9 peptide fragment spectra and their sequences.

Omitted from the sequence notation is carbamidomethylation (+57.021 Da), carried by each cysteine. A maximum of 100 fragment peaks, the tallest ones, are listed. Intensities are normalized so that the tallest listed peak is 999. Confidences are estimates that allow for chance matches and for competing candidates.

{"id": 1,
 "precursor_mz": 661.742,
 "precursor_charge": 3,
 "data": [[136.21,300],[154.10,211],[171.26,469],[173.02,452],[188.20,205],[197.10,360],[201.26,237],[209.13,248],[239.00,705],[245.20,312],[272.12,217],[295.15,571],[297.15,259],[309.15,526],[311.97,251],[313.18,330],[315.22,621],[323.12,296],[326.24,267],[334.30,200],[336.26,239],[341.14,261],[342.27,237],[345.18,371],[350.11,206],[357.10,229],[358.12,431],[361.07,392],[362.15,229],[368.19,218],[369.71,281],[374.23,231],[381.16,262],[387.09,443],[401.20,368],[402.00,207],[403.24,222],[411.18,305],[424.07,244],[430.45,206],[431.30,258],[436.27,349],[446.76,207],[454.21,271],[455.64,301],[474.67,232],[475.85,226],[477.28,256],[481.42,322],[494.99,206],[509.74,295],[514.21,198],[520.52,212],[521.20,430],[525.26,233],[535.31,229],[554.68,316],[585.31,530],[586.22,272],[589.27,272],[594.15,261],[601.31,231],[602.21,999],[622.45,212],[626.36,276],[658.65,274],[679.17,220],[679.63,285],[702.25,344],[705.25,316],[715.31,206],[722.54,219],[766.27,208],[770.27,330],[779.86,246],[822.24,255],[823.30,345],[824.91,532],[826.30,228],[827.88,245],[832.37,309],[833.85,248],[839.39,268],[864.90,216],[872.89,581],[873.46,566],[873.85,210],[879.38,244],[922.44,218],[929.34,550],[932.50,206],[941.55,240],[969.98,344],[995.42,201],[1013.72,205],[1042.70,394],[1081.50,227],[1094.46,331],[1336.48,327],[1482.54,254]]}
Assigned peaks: 315.22: y3; 929.34: y9; 173.02: a2; 1042.70: y10; 297.15: y3-18; 941.55: b10; 272.12: b3; 715.31: y7
First choice: SIAALTTLGLLTLSSIIPAK
Probability: 0.90
Lower-ranked matches: nothing close
Bonds covered: 5 of 19
Organism: Trichodesmium erythraeum
Observed mass: 1982.204 Da

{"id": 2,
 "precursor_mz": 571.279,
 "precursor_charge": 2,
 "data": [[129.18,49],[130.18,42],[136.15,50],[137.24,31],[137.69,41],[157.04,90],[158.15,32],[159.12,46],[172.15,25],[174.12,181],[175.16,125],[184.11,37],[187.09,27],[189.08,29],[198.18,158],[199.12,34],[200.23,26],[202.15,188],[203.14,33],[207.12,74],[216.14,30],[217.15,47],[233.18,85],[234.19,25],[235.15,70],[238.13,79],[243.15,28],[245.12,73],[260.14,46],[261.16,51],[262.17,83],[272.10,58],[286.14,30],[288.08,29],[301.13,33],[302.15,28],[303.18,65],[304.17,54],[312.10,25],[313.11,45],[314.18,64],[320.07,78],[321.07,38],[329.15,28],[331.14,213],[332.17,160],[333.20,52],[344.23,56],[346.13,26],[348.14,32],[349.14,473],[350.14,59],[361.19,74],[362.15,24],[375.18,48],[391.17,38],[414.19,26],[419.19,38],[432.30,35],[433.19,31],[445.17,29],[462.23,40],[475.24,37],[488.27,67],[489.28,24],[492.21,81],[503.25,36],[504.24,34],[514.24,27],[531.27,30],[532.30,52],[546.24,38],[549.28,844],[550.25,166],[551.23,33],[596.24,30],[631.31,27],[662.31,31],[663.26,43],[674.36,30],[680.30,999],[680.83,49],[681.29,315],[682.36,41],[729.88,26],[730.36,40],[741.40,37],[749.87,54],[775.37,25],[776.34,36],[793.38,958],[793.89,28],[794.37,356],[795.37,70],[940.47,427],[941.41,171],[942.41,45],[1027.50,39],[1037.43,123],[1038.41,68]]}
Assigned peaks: 680.30: y6; 793.38: y7; 549.28: y5; 349.14: b3; 940.47: y8; 331.14: b3-18; 202.15: b2; 174.12: a2; 941.41: y8 iso1; 550.25: y5 iso1; 175.16: y1; 157.04: y1-18; 262.17: y2; 492.21: y4; 361.19: y3; 245.12: y2-17; 350.14: b3 iso1; 344.23: y3-17; 663.26: y6-17; 462.23: b4; 1027.50: y9; 184.11: b2-18; 475.24: y4-17; 776.34: y7-17; 662.31: y6-18; 531.27: y5-18; 445.17: b4-17; 775.37: y7-18; 362.15: y3 iso1
First choice: NSFLMGMVSR
Probability: 0.99
Lower-ranked matches: nothing close
Bonds covered: 9 of 9
Organism: Trichodesmium erythraeum
Observed mass: 1140.543 Da

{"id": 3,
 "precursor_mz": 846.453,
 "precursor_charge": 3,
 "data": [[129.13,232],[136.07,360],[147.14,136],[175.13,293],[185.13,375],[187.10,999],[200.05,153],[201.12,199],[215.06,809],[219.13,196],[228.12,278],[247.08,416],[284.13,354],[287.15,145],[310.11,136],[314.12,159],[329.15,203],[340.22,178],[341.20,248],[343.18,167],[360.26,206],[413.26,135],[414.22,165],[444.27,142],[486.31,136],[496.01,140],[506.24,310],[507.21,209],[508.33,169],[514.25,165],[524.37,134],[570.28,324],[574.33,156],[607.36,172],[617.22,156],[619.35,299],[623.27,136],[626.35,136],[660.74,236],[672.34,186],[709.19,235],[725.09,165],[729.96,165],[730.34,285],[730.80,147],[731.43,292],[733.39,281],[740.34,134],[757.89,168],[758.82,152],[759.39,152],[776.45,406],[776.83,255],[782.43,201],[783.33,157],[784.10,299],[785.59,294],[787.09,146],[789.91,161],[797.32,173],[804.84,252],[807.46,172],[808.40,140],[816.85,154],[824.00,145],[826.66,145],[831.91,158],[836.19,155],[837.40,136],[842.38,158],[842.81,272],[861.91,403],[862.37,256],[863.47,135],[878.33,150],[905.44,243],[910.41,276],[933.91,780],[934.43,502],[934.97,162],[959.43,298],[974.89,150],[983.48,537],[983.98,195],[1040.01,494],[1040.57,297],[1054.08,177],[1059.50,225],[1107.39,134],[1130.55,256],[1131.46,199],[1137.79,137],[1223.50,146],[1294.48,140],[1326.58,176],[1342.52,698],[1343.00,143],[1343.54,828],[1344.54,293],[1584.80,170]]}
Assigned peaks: 187.10: a2; 215.06: b2; 933.91: y16^2+; 1342.52: y11; 136.07: Imm-Y; 506.24: y4; 619.35: y5; 910.41: y7; 1130.55: y9; 129.13: y1-18; 329.15: y3-17; 782.43: y6; 1131.46: y9 iso1; 314.12: b3; 842.38: y14^2+; 200.05: y2-18; 878.33: b16^2+; 147.14: y1; 310.11: y5^2+; 623.27: y10^2+ or y16^3+
First choice: TLVQTQLAVLKPDGYQYICQAK
Probability: 0.99
Lower-ranked matches: nothing close
Bonds covered: 11 of 21
Organism: Trichodesmium erythraeum
Observed mass: 2536.337 Da

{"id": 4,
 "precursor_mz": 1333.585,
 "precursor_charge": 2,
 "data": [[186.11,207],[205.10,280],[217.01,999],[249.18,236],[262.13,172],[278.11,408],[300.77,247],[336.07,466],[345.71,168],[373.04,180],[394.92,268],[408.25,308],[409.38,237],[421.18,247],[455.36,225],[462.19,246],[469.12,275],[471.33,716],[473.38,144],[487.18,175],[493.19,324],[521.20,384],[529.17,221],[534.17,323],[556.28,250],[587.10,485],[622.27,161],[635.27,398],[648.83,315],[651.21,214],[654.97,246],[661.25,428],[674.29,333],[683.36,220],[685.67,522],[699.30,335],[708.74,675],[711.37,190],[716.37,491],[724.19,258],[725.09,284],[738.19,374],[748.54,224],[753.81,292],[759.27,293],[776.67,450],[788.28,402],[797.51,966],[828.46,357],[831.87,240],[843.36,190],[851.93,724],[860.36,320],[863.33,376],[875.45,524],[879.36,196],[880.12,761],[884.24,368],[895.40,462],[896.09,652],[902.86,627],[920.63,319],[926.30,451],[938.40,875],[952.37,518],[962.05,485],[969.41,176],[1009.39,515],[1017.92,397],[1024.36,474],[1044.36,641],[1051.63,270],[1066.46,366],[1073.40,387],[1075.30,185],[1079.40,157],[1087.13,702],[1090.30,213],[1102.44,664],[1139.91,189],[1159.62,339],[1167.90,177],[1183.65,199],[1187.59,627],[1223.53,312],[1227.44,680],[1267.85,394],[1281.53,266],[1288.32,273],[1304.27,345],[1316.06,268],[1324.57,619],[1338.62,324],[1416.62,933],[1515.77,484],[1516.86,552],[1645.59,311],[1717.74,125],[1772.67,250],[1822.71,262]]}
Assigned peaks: 1416.62: y11; 1187.59: y9; 1324.57: precursor-18^2+; 1516.86: y12 iso1; 875.45: b7-18; 1515.77: y12; 1024.36: y8; 895.40: y7; 1073.40: y17^2+; 521.20: b4; 249.18: a2; 262.13: y2; 622.27: a5
First choice: IYDEENEEEVTKYELEEDFSR
Probability: 0.99
Lower-ranked matches: nothing close
Bonds covered: 7 of 20
Organism: Trichodesmium erythraeum
Observed mass: 2665.155 Da

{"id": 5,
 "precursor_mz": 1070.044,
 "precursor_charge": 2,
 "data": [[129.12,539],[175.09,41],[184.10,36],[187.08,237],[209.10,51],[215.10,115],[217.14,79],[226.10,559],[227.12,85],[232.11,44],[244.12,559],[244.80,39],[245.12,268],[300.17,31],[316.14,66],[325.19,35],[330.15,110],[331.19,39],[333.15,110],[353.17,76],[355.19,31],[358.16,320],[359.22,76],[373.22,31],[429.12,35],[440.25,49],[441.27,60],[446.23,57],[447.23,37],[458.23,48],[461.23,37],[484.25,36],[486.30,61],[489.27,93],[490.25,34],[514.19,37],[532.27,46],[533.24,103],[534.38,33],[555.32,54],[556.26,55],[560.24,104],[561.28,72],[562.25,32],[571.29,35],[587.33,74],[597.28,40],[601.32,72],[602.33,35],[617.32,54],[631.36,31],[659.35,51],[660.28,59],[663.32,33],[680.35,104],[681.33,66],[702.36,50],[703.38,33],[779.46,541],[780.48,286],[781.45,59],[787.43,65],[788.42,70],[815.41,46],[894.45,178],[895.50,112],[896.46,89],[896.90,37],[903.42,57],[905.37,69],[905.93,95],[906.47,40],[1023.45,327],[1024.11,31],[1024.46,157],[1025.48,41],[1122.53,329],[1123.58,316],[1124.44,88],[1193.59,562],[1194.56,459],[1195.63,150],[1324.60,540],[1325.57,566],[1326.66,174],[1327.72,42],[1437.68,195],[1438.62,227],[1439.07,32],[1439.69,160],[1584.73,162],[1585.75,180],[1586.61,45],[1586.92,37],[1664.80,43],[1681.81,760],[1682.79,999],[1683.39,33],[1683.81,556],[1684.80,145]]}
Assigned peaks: 1681.81: y15; 1193.59: y11; 779.46: y7; 1324.60: y12; 1194.56: y11 iso1; 1122.53: y10; 1023.45: y9; 780.48: y7 iso1; 187.08: a2; 1437.68: y13; 1585.75: y14 iso1; 894.45: y8; 1584.73: y14; 215.10: b2; 895.50: y8 iso1; 330.15: b3; 333.15: y3; 680.35: y6; 533.24: y5; 905.93: y16^2+; 316.14: y3-17; 787.43: a7; 441.27: b4-17; 446.23: y4; 555.32: b5; 702.36: b6; 440.25: b4-18; 458.23: b4; 815.41: b7; 232.11: y2; 1664.80: y15-17; 175.09: y1; 597.28: y11^2+; 429.12: y4-17; 663.32: y6-17; 534.38: y5 iso1
First choice: DVDKPFLMAVEDVFSITGR
Probability: 0.99
Lower-ranked matches: nothing close
Bonds covered: 17 of 18
Organism: Trichodesmium erythraeum
Observed mass: 2138.073 Da

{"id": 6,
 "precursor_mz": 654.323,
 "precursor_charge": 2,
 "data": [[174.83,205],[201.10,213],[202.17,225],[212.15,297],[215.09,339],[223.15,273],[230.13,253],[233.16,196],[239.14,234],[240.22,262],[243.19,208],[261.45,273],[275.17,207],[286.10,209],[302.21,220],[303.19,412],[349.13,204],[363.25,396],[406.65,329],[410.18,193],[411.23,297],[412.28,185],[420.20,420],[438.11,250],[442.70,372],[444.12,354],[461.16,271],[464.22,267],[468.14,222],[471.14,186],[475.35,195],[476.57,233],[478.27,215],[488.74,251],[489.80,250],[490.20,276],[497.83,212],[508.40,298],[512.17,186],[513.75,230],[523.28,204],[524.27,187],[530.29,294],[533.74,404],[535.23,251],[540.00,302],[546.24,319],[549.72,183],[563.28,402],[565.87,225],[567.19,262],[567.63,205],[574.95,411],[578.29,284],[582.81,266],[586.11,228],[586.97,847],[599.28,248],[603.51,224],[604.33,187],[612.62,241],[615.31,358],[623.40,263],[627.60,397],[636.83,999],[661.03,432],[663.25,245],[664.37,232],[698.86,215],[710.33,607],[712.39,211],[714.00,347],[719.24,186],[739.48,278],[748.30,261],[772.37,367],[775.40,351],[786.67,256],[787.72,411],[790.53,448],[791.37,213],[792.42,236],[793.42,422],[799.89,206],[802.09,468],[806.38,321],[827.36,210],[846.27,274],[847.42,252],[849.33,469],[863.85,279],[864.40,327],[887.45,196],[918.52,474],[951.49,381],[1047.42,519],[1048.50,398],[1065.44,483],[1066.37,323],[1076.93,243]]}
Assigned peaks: 710.33: y6; 1047.42: y9; 1048.50: y9 iso1; 461.16: b4; 623.40: y5; 488.74: y8^2+; 243.19: b2-18; 233.16: a2
First choice: FLAEHSGEYVR
Probability: 0.90
Lower-ranked matches: nothing close
Bonds covered: 5 of 10
Organism: Trichodesmium erythraeum
Observed mass: 1306.631 Da

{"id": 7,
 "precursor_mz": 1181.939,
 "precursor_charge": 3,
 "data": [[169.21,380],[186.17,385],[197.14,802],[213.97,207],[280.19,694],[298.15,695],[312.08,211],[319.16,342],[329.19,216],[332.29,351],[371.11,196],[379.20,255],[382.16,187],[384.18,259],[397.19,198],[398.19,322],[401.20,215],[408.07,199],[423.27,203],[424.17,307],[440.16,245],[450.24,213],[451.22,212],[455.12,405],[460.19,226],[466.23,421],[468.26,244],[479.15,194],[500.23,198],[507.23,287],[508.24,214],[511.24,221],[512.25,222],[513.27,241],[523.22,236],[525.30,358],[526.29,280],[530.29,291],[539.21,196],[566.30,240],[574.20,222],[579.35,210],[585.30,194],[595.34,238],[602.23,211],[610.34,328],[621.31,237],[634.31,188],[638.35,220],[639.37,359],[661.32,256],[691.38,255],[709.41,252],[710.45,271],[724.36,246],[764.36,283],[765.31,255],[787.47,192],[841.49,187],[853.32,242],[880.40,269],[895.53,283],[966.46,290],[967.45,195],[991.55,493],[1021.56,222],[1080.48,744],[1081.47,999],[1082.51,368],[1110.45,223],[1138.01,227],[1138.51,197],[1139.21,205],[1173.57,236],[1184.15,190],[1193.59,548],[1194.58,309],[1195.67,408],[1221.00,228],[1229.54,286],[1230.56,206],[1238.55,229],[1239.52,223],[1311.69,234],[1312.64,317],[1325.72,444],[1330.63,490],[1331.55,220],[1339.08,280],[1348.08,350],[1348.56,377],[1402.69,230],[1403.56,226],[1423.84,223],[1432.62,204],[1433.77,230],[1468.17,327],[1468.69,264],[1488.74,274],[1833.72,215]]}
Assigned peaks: 1081.47: y20^2+; 1080.48: y10; 1193.59: y11; 1330.63: y12; 466.23: y4; 186.17: a2; 319.16: y3; 610.34: b6; 1468.17: y29^2+; 1312.64: y12-18; 1194.58: y11 iso1; 966.46: y9; 895.53: y8; 764.36: y7; 1488.74: y14; 710.45: a8; 1311.69: y25^2+; 1238.55: y24^2+; 1138.01: y22^2+; 511.24: b5; 1331.55: y12 iso1; 579.35: y5; 213.97: b2; 1432.62: y28^2+; 967.45: y9 iso1
First choice: NVPVTVAGIAFLSGGQSIEQSSAHLNAMNALFGSR
Probability: 0.98
Lower-ranked matches: nothing close
Bonds covered: 18 of 34
Organism: Trichodesmium erythraeum
Observed mass: 3542.795 Da

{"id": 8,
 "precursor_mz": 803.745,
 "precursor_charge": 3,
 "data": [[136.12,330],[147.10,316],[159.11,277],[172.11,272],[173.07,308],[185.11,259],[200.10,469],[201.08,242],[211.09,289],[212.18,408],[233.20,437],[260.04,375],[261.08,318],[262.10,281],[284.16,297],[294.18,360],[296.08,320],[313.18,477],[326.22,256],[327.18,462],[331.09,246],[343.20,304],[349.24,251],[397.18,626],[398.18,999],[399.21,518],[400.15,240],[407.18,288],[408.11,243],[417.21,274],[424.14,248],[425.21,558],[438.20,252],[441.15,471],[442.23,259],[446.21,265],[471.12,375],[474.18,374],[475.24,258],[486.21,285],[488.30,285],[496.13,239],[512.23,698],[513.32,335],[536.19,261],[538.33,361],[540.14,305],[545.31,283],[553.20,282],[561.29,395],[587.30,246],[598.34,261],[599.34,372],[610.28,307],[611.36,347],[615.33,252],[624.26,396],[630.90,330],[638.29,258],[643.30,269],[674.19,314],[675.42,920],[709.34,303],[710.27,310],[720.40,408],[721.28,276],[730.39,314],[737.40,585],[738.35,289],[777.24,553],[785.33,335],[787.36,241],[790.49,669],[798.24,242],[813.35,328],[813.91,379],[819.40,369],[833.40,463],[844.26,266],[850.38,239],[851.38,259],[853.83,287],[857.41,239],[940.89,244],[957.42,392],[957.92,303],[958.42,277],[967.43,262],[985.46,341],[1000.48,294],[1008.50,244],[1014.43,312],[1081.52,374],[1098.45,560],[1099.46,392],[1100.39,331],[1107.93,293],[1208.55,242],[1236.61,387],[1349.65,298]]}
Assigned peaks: 512.23: y4; 790.49: b16-18^2+; 737.40: b8; 1098.45: y10; 313.18: b3; 441.15: y3; 200.10: b2; 1099.46: y10 iso1; 294.18: y2; 611.36: y5; 985.46: b20^2+; 147.10: y1; 1000.48: y19^2+; 738.35: b8 iso1; 172.11: a2; 967.43: y9-17; 638.29: b7; 424.14: y3-17; 850.38: b9
First choice: QALPNGGVIFNSLNGDSNVAFFK
Probability: 0.98
Lower-ranked matches: nothing close
Bonds covered: 12 of 22
Organism: Trichodesmium erythraeum
Observed mass: 2408.213 Da

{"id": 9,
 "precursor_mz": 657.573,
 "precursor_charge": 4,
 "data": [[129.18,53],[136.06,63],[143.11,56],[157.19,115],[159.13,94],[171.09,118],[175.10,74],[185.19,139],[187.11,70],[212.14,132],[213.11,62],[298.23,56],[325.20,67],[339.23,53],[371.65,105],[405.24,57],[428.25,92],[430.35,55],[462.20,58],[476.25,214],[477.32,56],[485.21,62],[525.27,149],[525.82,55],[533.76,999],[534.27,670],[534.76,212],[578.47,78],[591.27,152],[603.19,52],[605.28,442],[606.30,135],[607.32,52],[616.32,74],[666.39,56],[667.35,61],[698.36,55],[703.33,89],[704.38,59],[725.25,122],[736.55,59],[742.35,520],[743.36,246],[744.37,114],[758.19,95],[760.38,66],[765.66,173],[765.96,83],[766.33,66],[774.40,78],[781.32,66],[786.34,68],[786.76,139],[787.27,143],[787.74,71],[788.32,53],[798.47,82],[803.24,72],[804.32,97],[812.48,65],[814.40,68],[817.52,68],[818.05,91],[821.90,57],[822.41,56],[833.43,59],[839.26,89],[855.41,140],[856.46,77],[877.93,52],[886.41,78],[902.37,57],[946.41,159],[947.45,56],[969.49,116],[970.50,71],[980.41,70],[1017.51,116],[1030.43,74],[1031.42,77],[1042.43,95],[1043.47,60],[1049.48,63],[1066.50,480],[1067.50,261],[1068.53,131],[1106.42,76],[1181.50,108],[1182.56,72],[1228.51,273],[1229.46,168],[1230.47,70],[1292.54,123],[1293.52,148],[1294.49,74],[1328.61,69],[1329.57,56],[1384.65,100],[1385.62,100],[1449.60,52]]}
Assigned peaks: 533.76: y9^2+; 742.35: y6; 1066.50: y9; 605.28: y5; 1067.50: y9 iso1; 743.36: y6 iso1; 476.25: y4; 591.27: y10^2+ or y15^3+; 855.41: y7; 786.76: y20^3+; 606.30: y5 iso1; 171.09: b2; 969.49: y8; 157.19: y1-18; 1181.50: y10; 1042.43: b10; 428.25: a5 or y7^2+; 886.41: y15^2+; 175.10: y1; 1182.56: y10 iso1; 970.50: y8 iso1; 1328.61: y11; 781.32: b14^2+; 1049.48: y9-17; 485.21: y8^2+; 1043.47: b10 iso1; 821.90: y14^2+; 405.24: y3; 143.11: a2; 1329.57: y11 iso1; 477.32: y4 iso1; 339.23: b4-18; 603.19: b6
First choice: LGVSVM[Oxidation]RPEGQEFDPNLHEAVMR
Probability: 0.99
Lower-ranked matches: nothing close
Bonds covered: 16 of 22
Organism: Trichodesmium erythraeum
Observed mass: 2626.263 Da

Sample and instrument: Origin (species): Trichodesmium erythraeum IMS101. Recorded for this sample: strain: IMS101. Digested with trypsin. Instrument: Orbitrap Fusion. The fragment scans are low resolution (about ±0.5 m/z).